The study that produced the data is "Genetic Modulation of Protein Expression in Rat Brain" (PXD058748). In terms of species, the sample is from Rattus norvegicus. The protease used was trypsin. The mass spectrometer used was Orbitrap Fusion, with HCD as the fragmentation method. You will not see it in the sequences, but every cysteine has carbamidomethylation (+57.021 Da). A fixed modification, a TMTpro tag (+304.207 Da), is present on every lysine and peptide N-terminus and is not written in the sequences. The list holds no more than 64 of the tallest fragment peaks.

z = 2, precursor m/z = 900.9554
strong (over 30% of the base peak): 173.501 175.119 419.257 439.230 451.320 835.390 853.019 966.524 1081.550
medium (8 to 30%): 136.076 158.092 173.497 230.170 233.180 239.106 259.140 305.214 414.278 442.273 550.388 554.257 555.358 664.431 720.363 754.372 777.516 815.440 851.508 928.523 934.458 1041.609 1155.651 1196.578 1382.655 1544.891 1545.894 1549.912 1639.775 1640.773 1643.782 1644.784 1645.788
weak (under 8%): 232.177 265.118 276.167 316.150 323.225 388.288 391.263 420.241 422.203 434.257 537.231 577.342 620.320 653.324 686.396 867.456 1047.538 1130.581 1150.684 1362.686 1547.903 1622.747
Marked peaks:
175.119	y1 +R
276.167	y2 +T
439.230	y3 +Y
554.257	y4 +D
653.324	y5 +V
754.372	y6 +T
867.456	y7 +L
966.524	y8 +V
1081.550	y9 +D
1196.578	y10 +D
1382.655	y11 +W
419.257	b1 +N
720.363	b3 +WD
835.390	b4 +D
934.458	b5 +V
1047.538	b6 +L
1362.686	b9 +TVD
158.092	y1-NH3
259.140	y2-NH3
422.203	y3-NH3
537.231	y4-NH3
1130.581	b7-H2O
391.263	a1
577.342	a2
265.118	YT internal
316.150	TVD internal
136.076	Y immonium
305.214	tag ion
Candidates, best first:
#1 NWDDVLTVDYTR [almost certain]
Theoretical neutral mass: 1799.9015 Da
Cleavages seen: 11 of 11
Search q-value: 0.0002
Protein match: Protein flightless-1 homolog (Flii, Q5RKI5)
Protein positions: 837-848
Species: Rattus norvegicus
Neutral mass: 1799.896 Da
Order taken from the database: none